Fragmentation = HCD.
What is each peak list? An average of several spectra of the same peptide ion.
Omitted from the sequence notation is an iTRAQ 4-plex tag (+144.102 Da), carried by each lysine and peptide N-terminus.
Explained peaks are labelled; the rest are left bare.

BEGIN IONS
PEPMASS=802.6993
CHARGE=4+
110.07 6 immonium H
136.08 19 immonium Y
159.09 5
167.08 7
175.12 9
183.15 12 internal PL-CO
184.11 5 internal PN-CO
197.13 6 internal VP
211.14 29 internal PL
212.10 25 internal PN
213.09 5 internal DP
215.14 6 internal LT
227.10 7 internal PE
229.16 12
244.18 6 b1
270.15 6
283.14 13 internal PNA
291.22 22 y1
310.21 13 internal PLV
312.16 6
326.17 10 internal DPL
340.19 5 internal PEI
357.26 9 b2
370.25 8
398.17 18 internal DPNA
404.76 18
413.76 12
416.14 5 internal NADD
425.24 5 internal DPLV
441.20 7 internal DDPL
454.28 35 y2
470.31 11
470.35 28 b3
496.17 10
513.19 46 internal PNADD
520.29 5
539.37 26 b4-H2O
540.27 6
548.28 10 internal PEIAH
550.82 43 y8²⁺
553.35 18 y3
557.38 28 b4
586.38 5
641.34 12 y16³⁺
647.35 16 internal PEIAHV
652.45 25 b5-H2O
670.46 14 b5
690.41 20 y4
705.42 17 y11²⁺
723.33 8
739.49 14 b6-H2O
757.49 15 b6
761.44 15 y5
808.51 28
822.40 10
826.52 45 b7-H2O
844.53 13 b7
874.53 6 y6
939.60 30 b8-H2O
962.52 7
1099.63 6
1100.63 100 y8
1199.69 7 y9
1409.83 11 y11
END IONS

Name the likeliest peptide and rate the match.
1. VLLSISSLLTDPNADDPLVPEIAHVYK | 0.99

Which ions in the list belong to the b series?
b1, b2, b3, b4, b5, b6 and b7.

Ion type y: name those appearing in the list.
y1, y2, y3, y4, y5, y6, y8, y9, y11 and y16.

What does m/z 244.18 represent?
What appears at m/z 244.18 is b1, namely the first residue (V), charge 1+.